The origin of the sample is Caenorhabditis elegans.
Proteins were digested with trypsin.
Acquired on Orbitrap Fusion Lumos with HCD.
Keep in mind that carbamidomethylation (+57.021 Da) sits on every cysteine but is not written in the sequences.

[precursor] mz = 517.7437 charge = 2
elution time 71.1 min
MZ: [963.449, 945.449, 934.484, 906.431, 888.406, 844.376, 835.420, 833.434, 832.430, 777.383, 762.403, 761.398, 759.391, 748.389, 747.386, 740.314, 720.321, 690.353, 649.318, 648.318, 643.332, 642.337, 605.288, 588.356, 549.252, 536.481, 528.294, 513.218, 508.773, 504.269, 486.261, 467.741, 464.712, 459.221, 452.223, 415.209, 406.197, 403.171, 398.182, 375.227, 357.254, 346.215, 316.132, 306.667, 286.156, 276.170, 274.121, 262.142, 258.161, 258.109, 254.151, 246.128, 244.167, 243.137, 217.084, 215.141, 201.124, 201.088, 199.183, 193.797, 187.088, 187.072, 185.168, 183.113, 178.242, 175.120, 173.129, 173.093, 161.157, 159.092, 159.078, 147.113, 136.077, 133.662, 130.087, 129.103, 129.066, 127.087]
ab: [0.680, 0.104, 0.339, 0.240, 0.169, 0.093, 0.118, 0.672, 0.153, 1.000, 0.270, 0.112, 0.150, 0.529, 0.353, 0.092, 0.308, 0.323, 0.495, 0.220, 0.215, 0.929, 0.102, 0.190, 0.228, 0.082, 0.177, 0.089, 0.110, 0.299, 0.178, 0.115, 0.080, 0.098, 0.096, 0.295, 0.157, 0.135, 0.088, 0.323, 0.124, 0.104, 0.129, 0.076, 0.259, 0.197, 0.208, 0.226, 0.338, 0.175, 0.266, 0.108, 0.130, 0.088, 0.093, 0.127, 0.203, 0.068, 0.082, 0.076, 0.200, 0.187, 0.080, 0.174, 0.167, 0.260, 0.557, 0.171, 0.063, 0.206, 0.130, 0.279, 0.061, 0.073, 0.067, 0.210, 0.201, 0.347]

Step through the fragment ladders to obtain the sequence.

Since the precursor at m/z 517.7437 has charge 2+, its neutral mass is 1033.473 Da.

Beginning at water plus a proton (19.018), read the y ions from the C-terminus:
y1 147.113: +128.095 = K
y2 262.142: +115.029 = D
y3 375.227: +113.085 = L/I
y4 504.269: +129.042 = E
y5 690.353: +186.084 = W
y6 777.383: +87.030 = S
y7 906.431: +129.048 = E
y8 963.449: +57.018 = G
MH+ - last y ion: 71.03 = A

b series, N-terminal end first, starting from the mass of a proton (1.007):
b? 129.066: +128.059 = a gap that may be Q, or A + G (this step gives no order)
b? 258.109: +129.043 = E

For the matched peptide, AGESWELDK, the calculated mass is 1033.472 Da. Telling L from I takes more than these masses.

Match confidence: 99%
Annotation:
y6	777.383
y8	963.449
y5	690.353
y3	375.227
y4	504.269
y1	147.113
y7	906.431
y2	262.142
y1-18	129.103
imm W	159.092
b2	129.066
y4-18	486.261
b3	258.109
y7-18	888.406
y8-18	945.449
b5-18	513.218
y1-17	130.087